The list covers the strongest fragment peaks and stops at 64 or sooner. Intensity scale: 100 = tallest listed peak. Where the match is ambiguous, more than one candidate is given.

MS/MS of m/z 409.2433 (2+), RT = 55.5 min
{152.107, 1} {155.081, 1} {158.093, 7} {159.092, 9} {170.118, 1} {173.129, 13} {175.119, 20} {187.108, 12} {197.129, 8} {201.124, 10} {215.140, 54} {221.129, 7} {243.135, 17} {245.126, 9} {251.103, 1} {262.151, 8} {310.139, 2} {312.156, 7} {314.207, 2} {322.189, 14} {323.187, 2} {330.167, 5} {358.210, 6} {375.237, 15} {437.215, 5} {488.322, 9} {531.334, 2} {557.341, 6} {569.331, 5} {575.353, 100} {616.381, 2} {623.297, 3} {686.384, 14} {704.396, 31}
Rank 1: IESLISR [50%]; LESILSR [50%]
These differ only by I and L, which have the same mass.
Neutral mass: 816.472 Da
Peak labels, assuming the first: 158.093 [y1-NH3], 173.129 [internal-SL-CO], 175.119 [y1], 201.124 [internal-SL], 215.140 [a2], 243.135 [b2], 245.126 [y2-NH3], 262.151 [y2], 312.156 [b3-H2O], 314.207 [internal-SLI], 330.167 [b3], 358.210 [y3-NH3], 375.237 [y3], 488.322 [y4], 557.341 [y5-H2O], 575.353 [y5], 686.384 [y6-H2O], 704.396 [y6]

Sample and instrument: Sampled organism(s): Nitrospira marina Nb-295. Recorded for this sample: strain: Nb-295; material: cells. Proteins were proteolysed with trypsin. Note that the instrument was Q Exactive.